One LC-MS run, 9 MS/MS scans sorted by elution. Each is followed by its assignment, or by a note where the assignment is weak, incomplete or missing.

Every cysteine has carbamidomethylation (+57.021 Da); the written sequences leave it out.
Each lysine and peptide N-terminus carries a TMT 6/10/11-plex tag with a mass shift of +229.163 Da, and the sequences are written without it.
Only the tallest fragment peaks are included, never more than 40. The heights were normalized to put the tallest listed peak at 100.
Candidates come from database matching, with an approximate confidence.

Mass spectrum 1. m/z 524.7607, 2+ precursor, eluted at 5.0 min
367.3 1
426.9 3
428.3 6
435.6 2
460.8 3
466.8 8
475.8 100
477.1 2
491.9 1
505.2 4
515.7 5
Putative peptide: HSS[Phospho]PVGR
Probability correct: 0.35
Close rivals: HS[Phospho]SPVGR (0.30)
The peaks do not settle the modification site.
Precursor neutral mass: 1047.507 Da
Fragment annotation, taking the likeliest candidate:
mz,ion
428.3,y4
475.8,prec-H3PO4++

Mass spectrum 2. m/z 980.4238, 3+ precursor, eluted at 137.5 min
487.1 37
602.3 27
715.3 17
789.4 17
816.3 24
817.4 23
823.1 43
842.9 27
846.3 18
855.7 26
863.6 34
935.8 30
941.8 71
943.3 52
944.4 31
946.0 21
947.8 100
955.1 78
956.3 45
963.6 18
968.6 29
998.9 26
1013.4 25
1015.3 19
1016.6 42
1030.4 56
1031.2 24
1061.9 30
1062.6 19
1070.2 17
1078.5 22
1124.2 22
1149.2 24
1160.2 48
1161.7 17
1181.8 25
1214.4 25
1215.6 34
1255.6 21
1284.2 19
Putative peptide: SSCSEYSPS[Phospho]PSLDSEAETLDGGPTR as its M+1 isotope
Probability correct: 0.55
Close rivals: SSCSEYSPSPS[Phospho]LDSEAETLDGGPTR as its M+1 isotope (0.20); SSCSEYSPSPSLDS[Phospho]EAETLDGGPTR as its M+1 isotope (0.10)
The peaks do not settle the modification site.
Protein's organism: Mus musculus
Precursor neutral mass: 2938.250 Da (M+1 peak)
Fragment annotation, taking the likeliest candidate:
mz,ion
487.1,y5
602.3,y6
715.3,y7
816.3,y8
823.1,y16++
943.3,b6
944.4,b6 13C
946.0,y18-H2O++
947.8,prec-H3PO4+++
955.1,y18++
1016.6,y10
1030.4,b7
1031.2,b7 13C
1061.9,b17++
1160.2,b19-H2O++

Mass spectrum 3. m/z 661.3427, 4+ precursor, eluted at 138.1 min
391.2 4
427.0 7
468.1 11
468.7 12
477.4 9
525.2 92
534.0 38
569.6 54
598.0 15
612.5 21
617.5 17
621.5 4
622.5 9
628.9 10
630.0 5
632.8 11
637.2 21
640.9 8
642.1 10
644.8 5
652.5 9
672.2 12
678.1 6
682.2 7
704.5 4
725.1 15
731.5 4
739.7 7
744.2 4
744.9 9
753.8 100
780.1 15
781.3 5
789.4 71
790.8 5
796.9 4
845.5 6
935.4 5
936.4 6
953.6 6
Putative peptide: TGMYVATLAGSQS[Phospho]PKPLM[Oxidation]VH
Probability correct: 0.90
Close rivals: TGMYVATLAGS[Phospho]QSPKPLM[Oxidation]VH (0.05)
The peaks do not settle the modification site.
Formula: C108[13C]8H191N26[15N]2O35PS2
Theoretical neutral mass: 2641.3415 Da
Intensity explained: 50%
Cleavages seen: 6 of 19
Protein's organism: Mus musculus
Precursor neutral mass: 2641.342 Da
Fragment annotation, taking the likeliest candidate:
mz,ion
477.4,b7++
534.0,y7++ or b8++
569.6,b9++
598.0,b10++ or y14+++
612.5,y5
617.5,y8++
637.2,prec-H3PO4++++
682.2,b4
704.5,y11-H3PO4++
725.1,y10++
753.8,y11++
780.1,b13-H2O++ or y12-H2O++
845.5,y13++
953.6,b7

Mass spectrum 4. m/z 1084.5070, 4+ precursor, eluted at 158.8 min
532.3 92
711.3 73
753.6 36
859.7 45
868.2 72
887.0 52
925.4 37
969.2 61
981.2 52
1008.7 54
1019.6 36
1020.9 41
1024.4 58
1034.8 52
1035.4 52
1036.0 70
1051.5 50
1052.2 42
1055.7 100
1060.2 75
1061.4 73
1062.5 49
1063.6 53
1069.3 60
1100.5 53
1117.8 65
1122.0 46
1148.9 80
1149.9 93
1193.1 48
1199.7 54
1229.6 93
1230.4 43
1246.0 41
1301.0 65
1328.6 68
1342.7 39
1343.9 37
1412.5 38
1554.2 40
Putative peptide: APSPEPPTEEVAAETNSTPDDLEAQDALS[Phospho]PETTEEK as its M+1 isotope
Probability correct: 0.45
Close rivals: APSPEPPTEEVAAETNST[Phospho]PDDLEAQDALSPETTEEK as its M+1 isotope (0.05)
The peaks do not settle the modification site.
Precursor neutral mass: 4333.999 Da (M+1 peak)
Fragment annotation, taking the likeliest candidate:
mz,ion
711.3,b5
1019.6,b18++
1060.2,prec-H3PO4++++
1148.9,y18++
1199.7,y19++
1229.6,y8
1342.7,y9
1343.9,y9 13C

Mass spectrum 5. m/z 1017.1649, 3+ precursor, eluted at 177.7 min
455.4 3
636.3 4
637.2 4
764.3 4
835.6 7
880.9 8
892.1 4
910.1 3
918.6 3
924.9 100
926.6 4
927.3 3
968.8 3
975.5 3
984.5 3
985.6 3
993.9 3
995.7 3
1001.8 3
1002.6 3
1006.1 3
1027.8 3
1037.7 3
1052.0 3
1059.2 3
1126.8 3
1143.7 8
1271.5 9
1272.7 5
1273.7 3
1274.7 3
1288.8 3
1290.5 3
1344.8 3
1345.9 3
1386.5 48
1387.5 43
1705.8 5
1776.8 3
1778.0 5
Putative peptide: GDVMSTACGT[Phospho]PGYVAPEVLAQKPY
Probability correct: 0.35
Close rivals: GDVMS[Phospho]TACGTPGYVAPEVLAQKPY (0.30); GDVMST[Phospho]ACGTPGYVAPEVLAQKPY (0.20)
The peaks do not settle the modification site.
Protein's organism: Mus musculus
Precursor neutral mass: 3048.473 Da
Fragment annotation, taking the likeliest candidate:
mz,ion
636.3,y3
764.3,y4
835.6,y5
880.9,y14++
1059.2,b19-H3PO4++
1143.7,b20++
1271.5,b10-H2O
1344.8,y10
1386.5,b11 or b22++
1705.8,b14
1776.8,b15

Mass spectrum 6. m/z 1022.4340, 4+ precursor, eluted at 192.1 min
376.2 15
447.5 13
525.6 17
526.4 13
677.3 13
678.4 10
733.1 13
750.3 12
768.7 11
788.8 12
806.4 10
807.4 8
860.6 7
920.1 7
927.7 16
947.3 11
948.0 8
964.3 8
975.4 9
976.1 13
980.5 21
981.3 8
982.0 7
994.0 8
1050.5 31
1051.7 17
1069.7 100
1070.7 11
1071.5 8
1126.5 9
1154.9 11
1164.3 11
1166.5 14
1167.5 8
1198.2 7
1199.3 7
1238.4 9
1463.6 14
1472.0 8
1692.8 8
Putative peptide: GQTYATEWSDDES[Phospho]GNPFGGNEAN[Deamidated]GGANPFEDDAK
Probability correct: 0.65
Close rivals: GQTYATEWSDDES[Phospho]GNPFGGN[Deamidated]EANGGANPFEDDAK (0.10); GQTYATEWSDDES[Phospho]GNPFGGNEANGGAN[Deamidated]PFEDDAK (0.05)
Precursor neutral mass: 4085.707 Da
Fragment annotation, taking the likeliest candidate:
mz,ion
376.2,y1
525.6,y7++
677.3,y4
733.1,y12++
750.3,b5
806.4,y5
947.3,y17++
976.1,b15++
980.5,b7
981.3,b7 13C
1050.5,y7
1051.7,y7 13C
1154.9,b19++ or y21++
1166.5,b8
1167.5,b8 13C
1238.4,y22++

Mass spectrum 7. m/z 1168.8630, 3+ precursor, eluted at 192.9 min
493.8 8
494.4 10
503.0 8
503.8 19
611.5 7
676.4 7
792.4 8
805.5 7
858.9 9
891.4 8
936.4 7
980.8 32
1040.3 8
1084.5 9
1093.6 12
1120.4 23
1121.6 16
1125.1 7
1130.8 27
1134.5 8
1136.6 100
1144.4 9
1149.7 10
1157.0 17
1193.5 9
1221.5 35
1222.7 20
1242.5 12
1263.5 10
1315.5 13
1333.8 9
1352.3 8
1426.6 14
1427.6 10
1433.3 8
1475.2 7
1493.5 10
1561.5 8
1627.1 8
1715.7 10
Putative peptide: SGSEYNLPAFMSLYS[Phospho]PTETPSGSSTTPSSGR
Probability correct: 0.75
Close rivals: SGSEYNLPAFMSLYSPT[Phospho]ETPSGSSTTPSSGR (0.05)
The peaks do not settle the modification site.
Precursor neutral mass: 3503.567 Da
Fragment annotation, taking the likeliest candidate:
mz,ion
611.5,y13++
792.4,y8
891.4,y18-H3PO4++
936.4,y10
1040.3,y20++
1093.6,b18-H3PO4++
1120.4,y12
1121.6,y12 13C
1136.6,prec-H3PO4+++
1144.4,b19-H3PO4++
1193.5,b19++
1221.5,y13
1222.7,y13 13C
1263.5,y24++
1426.6,b11
1427.6,b11 13C
1715.7,y17

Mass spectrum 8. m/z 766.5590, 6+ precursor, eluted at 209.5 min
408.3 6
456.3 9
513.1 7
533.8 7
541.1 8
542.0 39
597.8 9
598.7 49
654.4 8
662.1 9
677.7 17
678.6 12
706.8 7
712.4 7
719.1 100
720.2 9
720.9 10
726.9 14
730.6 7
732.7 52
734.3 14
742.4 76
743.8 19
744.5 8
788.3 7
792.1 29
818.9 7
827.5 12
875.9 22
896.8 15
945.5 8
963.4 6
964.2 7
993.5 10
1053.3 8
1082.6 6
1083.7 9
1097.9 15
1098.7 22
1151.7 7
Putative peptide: IIPTLEEGLQLPS[Phospho]PTATSQLPLESDAVECLNYQHYK as its M+1 isotope
Probability correct: 0.45
Close rivals: IIPTLEEGLQLPSPTATS[Phospho]QLPLESDAVECLNYQHYK as its M+1 isotope (0.20); IIPTLEEGLQLPSPTAT[Phospho]SQLPLESDAVECLNYQHYK as its M+1 isotope (0.10); IIPTLEEGLQLPSPT[Phospho]ATSQLPLESDAVECLNYQHYK as its M+1 isotope (0.05)
The peaks do not settle the modification site.
Protein's organism: Mus musculus
Precursor neutral mass: 4593.310 Da (M+1 peak)
Fragment annotation, taking the likeliest candidate:
mz,ion
456.3,b2
597.8,y7++
598.7,b9++
654.4,b4
719.1,b11++
742.4,y9++
792.1,y10++
827.5,y11++
896.8,b6
1053.3,y25+++
1082.6,b8

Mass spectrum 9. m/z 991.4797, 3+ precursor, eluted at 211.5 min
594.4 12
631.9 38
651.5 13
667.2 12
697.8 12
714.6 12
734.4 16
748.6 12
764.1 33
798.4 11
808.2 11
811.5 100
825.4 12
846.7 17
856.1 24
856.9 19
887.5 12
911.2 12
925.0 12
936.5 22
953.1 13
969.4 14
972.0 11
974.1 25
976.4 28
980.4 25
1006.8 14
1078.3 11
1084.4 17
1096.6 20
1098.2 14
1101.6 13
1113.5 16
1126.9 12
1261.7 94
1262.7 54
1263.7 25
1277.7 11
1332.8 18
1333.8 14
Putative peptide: LSLES[Phospho]EGANEGATAAPELSALEEAFR as its M+1 isotope
Probability correct: 0.45
Close rivals: LS[Phospho]LESEGANEGATAAPELSALEEAFR as its M+1 isotope (0.30); LSLESEGANEGAT[Phospho]AAPELSALEEAFR as its M+1 isotope (0.05)
The peaks do not settle the modification site.
Precursor neutral mass: 2971.417 Da (M+1 peak)
Fragment annotation, taking the likeliest candidate:
mz,ion
651.5,y5
811.5,b14-H2O++ or a5
856.1,b15++
974.1,y19++
1096.6,b8
1101.6,y22-H3PO4++
1261.7,y11
1262.7,y11 13C
1332.8,y12
1333.8,y12 13C

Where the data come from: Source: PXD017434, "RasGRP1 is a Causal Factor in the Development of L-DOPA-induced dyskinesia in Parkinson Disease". Sampled organism(s): Mus musculus. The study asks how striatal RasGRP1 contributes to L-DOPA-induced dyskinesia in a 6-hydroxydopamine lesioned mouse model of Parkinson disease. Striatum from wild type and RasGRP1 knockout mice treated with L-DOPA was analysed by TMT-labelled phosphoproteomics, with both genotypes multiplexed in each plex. Recorded for this sample: material: striatum; treatment: L-DOPA; extract: phosphopeptide enrichment (Fe-NTA). Digestion enzyme: trypsin. How were the spectra acquired? On Orbitrap Fusion, using CID. MS2 resolution: low (0.5 m/z tolerance).